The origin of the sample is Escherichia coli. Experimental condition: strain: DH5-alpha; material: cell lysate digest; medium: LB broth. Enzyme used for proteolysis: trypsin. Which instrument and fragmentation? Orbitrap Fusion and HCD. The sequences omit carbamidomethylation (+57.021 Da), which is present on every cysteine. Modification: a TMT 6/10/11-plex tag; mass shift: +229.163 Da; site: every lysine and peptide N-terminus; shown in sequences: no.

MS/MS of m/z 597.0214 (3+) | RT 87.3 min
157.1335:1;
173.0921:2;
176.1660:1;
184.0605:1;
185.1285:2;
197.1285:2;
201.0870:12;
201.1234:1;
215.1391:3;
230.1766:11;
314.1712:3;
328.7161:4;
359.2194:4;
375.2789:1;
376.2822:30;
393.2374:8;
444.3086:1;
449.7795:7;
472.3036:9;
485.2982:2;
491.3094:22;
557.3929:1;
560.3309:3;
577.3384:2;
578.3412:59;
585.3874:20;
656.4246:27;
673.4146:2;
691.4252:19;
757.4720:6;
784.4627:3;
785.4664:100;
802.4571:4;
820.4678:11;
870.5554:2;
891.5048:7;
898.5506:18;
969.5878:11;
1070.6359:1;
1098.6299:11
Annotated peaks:
int(LA-CO)	157.1335
int(AE-CO)	173.0921
int(LA)	185.1285
int(AE)	201.0870
int(LS)	201.1234
int(LAE)	314.1712
b1	359.2194
y1	376.2822
a2	444.3086
b2	472.3036
y2	491.3094
a3	557.3929
y3-H2O	560.3309
y3	578.3412
b3	585.3874
b4	656.4246
y4-H2O	673.4146
y4	691.4252
a5	757.4720
b5	785.4664
y5-H2O	802.4571
y5	820.4678
a6	870.5554
y6	891.5048
b6	898.5506
b7	969.5878
a8	1070.6359
b8	1098.6299
Possible sequences: {"ELLAEIAELSDK": "confident"}
Modified residues: only the fixed ones; Calculated monoisotopic mass: 1788.0286 Da; Share of listed intensity explained: 90%; Bond coverage: 11 of 11; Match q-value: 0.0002; Precursor neutral mass: 1788.042 Da; Residues whose order the peaks leave open: none